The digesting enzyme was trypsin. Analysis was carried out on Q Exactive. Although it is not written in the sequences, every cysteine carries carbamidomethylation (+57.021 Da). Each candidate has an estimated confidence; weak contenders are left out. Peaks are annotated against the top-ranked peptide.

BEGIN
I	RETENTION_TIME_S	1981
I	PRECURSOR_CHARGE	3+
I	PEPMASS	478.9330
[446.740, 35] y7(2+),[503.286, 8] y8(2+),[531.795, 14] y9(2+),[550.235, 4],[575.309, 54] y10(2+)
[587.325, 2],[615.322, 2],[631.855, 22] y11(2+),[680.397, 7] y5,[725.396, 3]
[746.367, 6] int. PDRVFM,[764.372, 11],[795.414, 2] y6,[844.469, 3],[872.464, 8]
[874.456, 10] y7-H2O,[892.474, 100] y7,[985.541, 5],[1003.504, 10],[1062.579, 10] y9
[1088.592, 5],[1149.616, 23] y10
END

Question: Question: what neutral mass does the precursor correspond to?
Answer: From (m/z − 1.00728) × 3 we get 1433.777 Da.

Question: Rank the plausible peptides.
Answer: ATLSGLPDRVFMK
Probability correct: 99%

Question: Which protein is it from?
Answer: Glutathione reductase, chloroplastic (EMB2360, P42770), residues 470 to 482 (not unique: other genes encoding it, 2).